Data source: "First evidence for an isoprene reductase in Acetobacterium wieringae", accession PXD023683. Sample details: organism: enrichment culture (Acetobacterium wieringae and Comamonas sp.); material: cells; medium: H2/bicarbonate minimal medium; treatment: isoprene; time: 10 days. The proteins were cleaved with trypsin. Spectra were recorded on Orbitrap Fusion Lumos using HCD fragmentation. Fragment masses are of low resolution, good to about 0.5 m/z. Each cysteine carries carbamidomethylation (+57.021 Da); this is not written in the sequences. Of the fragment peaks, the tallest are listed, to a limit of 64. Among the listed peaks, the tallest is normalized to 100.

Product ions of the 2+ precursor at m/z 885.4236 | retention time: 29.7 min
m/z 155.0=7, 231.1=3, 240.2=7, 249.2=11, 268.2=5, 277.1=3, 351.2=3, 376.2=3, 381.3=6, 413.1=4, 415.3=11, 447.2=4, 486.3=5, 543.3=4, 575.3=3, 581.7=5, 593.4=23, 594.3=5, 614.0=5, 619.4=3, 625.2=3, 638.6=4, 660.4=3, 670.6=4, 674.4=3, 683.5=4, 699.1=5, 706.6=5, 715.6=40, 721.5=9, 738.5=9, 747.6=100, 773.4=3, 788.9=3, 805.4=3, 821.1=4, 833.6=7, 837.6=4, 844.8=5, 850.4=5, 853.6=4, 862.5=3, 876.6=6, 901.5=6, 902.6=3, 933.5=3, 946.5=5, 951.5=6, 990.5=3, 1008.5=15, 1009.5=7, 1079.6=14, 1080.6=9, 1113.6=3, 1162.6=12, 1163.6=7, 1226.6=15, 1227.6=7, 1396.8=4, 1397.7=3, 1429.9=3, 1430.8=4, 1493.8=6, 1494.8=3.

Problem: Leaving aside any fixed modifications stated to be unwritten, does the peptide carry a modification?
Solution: Yes, oxidation on M6.

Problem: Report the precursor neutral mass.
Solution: 1768.833 Da, which is the difference m/z − 1.00728 multiplied by 2.

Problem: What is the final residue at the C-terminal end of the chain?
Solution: K (lysine).

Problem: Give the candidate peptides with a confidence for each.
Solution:
- EFPGIM[Oxidation]AGTEKPDYAK (confidence 99%)

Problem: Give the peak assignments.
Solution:
a2 249.2
b2 277.1
y3 381.3
b4-H2O 413.1
y5-H2O 575.3
y5 593.4
y5 isotope 594.3
y11^2 614.0
y13^2 699.1
y6 721.5
y14-H2O^2 738.5
y14^2 747.6
y15^2 821.1
y7 850.4
parent-H2O^2 876.6
y8-H2O 933.5
y8 951.5
y9-H2O 990.5
y9 1008.5
y9 isotope 1009.5
y10 1079.6
y10 isotope 1080.6
y11 1226.6
y11 isotope 1227.6
y13 1396.8
y13 isotope 1397.7
y14 1493.8
y14 isotope 1494.8

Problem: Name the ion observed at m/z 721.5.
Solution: The m/z 721.5 peak is y6, meaning the last 6 residues (KPDYAK), charge 1+.

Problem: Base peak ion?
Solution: m/z 747.6 corresponds to y14^2, i.e. the last 14 residues (PGIMAGTEKPDYAK), charge 2+.

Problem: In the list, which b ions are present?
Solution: b2.